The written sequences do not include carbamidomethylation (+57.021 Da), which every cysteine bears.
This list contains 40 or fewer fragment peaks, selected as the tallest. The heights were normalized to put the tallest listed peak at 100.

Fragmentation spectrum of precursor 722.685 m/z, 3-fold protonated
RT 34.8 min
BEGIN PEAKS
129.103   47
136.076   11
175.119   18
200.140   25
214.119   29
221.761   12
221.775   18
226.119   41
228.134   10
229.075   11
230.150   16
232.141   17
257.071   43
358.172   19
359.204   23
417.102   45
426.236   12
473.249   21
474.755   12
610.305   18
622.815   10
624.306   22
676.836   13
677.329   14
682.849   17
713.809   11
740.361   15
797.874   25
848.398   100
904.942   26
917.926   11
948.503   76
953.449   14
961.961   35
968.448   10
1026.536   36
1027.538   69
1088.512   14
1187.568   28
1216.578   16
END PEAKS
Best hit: GSVNITDDCQKPQLHNPSR (near certain, 99%)
PTMs: only the fixed ones
Chemical formula: C88H144N30O32S
Intensity explained: 52%
Bonds covered: 11 of 18
Source protein: Cytosolic phospholipase A2 zeta (PLA2G4F, Q68DD2)
Measured neutral mass: 2165.033 Da
Peak assignments: {"175.119": "y1", "359.204": "y3", "473.249": "y4", "610.305": "y5", "948.503": "y8", "474.755": "y8 2+", "682.849": "y11 2+", "740.361": "y12 2+", "797.874": "y13 2+", "848.398": "y14 2+", "904.942": "y15 2+", "961.961": "y16 2+", "358.172": "b4", "953.449": "y16-NH3 2+", "226.119": "b3-H2O", "200.140": "int. NI-CO", "214.119": "int. VN", "228.134": "int. NI"}

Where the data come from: The sample was taken from Homo sapiens. The sample: material: bladder tissue; method: LC-MS/MS, Q Exactive HF. Proteins were subjected to digestion with trypsin. The spectra were recorded with HCD fragmentation.